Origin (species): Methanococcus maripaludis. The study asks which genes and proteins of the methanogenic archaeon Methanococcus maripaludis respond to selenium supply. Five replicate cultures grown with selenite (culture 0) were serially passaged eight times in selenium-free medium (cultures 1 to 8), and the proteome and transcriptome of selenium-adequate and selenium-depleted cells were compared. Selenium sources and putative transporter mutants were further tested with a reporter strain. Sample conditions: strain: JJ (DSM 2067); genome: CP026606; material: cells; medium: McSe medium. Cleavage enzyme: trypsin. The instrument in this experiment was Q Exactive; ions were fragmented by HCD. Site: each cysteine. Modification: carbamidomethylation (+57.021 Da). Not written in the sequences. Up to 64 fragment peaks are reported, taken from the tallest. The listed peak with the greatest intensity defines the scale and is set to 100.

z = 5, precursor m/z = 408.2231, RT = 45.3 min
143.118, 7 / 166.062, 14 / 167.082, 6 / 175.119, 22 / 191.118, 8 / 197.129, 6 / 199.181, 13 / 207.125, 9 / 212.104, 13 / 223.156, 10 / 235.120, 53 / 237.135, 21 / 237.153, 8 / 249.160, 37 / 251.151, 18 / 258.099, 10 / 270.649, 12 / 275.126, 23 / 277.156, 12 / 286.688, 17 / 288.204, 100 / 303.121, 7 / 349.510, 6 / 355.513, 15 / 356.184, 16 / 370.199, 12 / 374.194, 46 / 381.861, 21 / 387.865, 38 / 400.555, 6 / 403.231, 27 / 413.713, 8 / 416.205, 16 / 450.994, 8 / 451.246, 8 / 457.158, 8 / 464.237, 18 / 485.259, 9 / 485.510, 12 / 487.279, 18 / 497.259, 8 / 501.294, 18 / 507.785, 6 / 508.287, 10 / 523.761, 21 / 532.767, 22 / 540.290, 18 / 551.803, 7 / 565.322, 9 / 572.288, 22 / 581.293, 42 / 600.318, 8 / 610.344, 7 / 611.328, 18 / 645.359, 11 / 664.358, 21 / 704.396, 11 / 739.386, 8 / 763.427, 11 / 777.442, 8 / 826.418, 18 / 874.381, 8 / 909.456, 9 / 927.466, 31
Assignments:
- y1 +R, 175.119
- y2 +L, 288.204
- y3 +D, 403.231
- y4 +H, 540.290
- y4(2+), 270.649
- y5 +A, 611.328
- y6 +Q, 739.386
- y6(2+), 370.199
- y7 +S, 826.418
- y7(2+), 413.713
- y8 +T, 927.466
- y8(2+), 464.237
- y9(2+) +H, 532.767
- y9(3+), 355.513
- y10(2+) +P, 581.293
- y10(3+), 387.865
- b2 +VH, 237.135
- b3 +H, 374.194
- b4 +L, 487.279
- b6 +IY, 763.427
- y8-H2O, 909.456
- y9-H2O(2+), 523.761
- y10-H2O(2+), 572.288
- b3-H2O, 356.184
- internal PH-CO, 207.125
- internal HL-CO, 223.156
- internal PH, 235.120
- internal IY-CO, 249.160
- internal HL, 251.151
- internal HH, 275.126
- internal IY, 277.156
- internal HHLI, 501.294
Peptide: VHHLIYLPHTSQAHDLR
Confidence: 99%
PTMs: none
Calculated monoisotopic mass: 2036.0704 Da
Precursor mass error: +4.3 ppm
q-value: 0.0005
Precursor neutral mass: 2036.079 Da